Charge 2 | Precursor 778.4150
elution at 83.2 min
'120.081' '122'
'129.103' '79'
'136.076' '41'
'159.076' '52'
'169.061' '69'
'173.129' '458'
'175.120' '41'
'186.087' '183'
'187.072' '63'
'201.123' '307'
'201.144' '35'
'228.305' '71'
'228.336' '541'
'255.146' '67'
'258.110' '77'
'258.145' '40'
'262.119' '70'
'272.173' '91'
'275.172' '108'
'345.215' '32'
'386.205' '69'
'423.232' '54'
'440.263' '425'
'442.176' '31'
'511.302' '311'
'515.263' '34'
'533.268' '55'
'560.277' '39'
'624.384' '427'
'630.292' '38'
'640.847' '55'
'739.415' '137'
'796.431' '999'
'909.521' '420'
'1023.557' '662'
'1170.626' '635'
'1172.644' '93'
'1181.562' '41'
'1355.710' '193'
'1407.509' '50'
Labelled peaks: y1 +R 175.120, y2 +P 272.173, y4 +PA 440.263, y5 +A 511.302, y6 +I 624.384, y7 +D 739.415, y8 +G 796.431, y9 +L 909.521, y10 +N 1023.557, y11 +F 1170.626, y13 +GQ 1355.710, b2 +SL 201.123, b3 +G 258.145, b4 +Q 386.205, b5 +F 533.268, y2-NH3 255.146, y4-NH3 423.232, y12-H2O²⁺ 640.847, b5-H2O 515.263, b6-NH3 630.292, a2 173.129, int(GQ) 186.087, int(FN) 262.119, imm F 120.081
Candidates:
* SLGQFNLGDIAPAPR (0.99)
PTMs: none | Precursor mass error: +0.0 ppm | Bond coverage: 12 of 14 | Source protein: Chaperone protein DnaK (dnaK, A0AAX2J2T9) | Organism: Kingella kingae | Observed mass: 1554.815 Da | Stretches of unproven order: S1-L2, P12-A13

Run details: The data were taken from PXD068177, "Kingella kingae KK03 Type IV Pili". Source organism: Kingella kingae PYKK081. Proteomic identification of proteins in purified type IV pili from wild-type Kingella kingae strain KK03, used to find the minor pilins that make up the pilus. A single pilus preparation was analysed; the rest of the study used genetics, adherence, motility and transformation assays. Conditions of this sample: strain: KK03; genotype: wild type; material: purified type IV pili; medium: chocolate agar. Protease used: trypsin. Data were collected on Orbitrap Exploris 480.